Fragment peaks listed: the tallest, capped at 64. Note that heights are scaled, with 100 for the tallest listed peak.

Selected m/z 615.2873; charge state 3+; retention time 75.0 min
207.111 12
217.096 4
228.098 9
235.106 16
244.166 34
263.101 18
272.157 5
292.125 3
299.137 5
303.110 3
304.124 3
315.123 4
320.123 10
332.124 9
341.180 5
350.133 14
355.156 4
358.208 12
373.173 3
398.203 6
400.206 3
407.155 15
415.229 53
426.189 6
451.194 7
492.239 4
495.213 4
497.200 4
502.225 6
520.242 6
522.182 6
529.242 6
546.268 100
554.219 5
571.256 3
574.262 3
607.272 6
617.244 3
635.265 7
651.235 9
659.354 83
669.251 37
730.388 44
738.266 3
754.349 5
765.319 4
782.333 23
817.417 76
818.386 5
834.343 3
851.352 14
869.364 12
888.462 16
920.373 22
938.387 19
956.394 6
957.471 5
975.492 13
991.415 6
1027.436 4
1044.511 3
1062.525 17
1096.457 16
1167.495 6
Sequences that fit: {"FDSFGDLSSASAIMGNPK": "near certain"}
Modified residues: none | Calculated mass: 1842.8458 Da | Intensity explained: 82% | Bond coverage: 15 of 17 | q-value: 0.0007 | Peptide ends: one end was not made by the enzyme | Order not fixed by the main ion series: F1-D2, P17-K18
Assignments:
244.17: y2
358.21: y3
415.23: y4
546.27: y5
659.35: y6
730.39: y7
817.42: y8
888.46: y9
975.49: y10
1062.53: y11
263.10: b2
350.13: b3
497.20: b4
554.22: b5
669.25: b6
782.33: b7
869.36: b8
956.39: b9
1027.44: b10
341.18: y3-NH3
398.20: y4-NH3
529.24: y5-NH3
400.21: y8-H2O(2+)
957.47: y10-H2O
1044.51: y11-H2O
332.12: b3-H2O
651.24: b6-H2O
851.35: b8-H2O
938.39: b9-H2O
1096.46: b11-H2O
1167.50: b12-H2O
235.11: a2
303.11: internal MGN
320.12: internal FGD
373.17: internal GDLS
407.16: internal DSFG

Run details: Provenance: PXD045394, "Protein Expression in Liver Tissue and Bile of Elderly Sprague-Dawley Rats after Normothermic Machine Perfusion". The sample was obtained from Rattus norvegicus. Sample conditions: strain: Sprague-Dawley; material: liver tissue. The digesting enzyme was trypsin. The instrument was impact II.